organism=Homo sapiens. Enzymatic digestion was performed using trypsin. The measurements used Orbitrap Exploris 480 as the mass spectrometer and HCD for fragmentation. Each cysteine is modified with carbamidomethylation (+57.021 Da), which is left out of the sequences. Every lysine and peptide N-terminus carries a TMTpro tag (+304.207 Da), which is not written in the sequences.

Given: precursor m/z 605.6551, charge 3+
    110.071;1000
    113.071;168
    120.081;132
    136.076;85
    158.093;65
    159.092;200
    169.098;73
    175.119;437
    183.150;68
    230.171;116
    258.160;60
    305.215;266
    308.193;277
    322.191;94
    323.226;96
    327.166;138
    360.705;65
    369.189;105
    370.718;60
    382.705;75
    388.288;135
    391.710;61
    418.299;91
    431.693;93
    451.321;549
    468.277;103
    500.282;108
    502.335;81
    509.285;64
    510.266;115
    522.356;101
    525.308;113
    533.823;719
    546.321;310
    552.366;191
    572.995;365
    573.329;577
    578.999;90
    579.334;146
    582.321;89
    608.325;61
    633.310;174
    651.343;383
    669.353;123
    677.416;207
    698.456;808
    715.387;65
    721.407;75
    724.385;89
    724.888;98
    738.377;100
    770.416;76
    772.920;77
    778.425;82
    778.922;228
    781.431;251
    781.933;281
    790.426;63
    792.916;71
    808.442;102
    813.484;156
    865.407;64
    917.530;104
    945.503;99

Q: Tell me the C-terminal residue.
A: R (arginine).

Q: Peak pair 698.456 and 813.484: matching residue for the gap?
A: The residue matching the gap of 115.028 is aspartate (D), residue mass 115.027.

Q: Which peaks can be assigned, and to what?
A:
y1	175.12
y4	502.34
y6	698.46
y7	813.48
y9++	533.82
b1	468.28
b3	582.32
y1-NH3	158.09
b4-H3PO4	651.34
b7-H3PO4++	510.27
b9-H3PO4++	608.33
b11-H3PO4++	715.39
p-H3PO4+++	573.00
internal PRD	369.19
immonium Y	136.08
cleaved tag	305.22
p-H3PO4+++ M+1	573.33

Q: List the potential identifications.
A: YGGS(+79.97)PRDPVLTLR (0.99)

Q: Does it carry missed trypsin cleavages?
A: The chain stayed uncut after R6, which makes 1.

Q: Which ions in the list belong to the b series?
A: b1 and b3.

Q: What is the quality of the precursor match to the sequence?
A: Theoretical m/z 605.6544; mass error +1.2 ppm.